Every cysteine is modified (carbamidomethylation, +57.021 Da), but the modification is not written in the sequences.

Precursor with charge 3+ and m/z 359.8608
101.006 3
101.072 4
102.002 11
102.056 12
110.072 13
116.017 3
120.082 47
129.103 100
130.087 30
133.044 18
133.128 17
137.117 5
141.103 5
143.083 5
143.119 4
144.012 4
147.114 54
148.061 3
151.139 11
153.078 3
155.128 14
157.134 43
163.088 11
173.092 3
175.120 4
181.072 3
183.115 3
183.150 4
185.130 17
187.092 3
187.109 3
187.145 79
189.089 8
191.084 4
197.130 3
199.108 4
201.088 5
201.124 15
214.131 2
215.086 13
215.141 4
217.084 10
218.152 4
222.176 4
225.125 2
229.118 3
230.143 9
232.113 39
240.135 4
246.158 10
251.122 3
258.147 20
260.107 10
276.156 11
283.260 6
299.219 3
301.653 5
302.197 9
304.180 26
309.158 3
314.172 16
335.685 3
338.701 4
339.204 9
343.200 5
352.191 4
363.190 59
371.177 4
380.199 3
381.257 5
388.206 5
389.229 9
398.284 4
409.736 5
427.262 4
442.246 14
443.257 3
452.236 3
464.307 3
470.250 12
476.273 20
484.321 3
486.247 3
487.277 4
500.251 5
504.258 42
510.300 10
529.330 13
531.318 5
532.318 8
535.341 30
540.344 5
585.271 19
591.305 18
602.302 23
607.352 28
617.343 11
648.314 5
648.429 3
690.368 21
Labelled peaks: y1-H2O = 129.103 | y3 = 363.190 | y1 = 147.114 | a2 = 232.113 | y1-NH3 = 130.087 | b5 = 602.302 | y6 = 690.368 | y4 = 476.273 | y2-H2O = 258.147 | b5-NH3 = 585.271 | y5 = 591.305 | a1 = 133.044 | Imm-E = 102.056 | b4-NH3 = 470.250 | y2 = 276.156 | b2 = 260.107 | y7++ = 409.736 | b5++ = 301.653 | b3 = 388.206 | int KVD = 343.200 | b4 = 487.277 | b3-NH3 = 371.177 | y3-H2O++ = 173.092
Best candidate: CVKVDLSEK
ID confidence: confident
Modified residues: only the fixed ones
Molecular formula: C45H80N12O16S
Explained intensity: 41%
Bonds covered: 7 of 8
Taxon: Homo sapiens
Measured neutral mass: 1076.561 Da
Order not fixed by the main ion series: C1-V2

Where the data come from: Sampled organism(s): Homo sapiens. The sample: extract: whole proteome; method: triplex SILAC (light/medium/heavy), basic reversed-phase fractionation, Q Exactive; silac mix: light DMSO, medium lenalidomide 1 uM, heavy lenalidomide 10 uM; fraction: 16. Proteins were proteolysed with trypsin. Spectra were acquired by HCD fragmentation.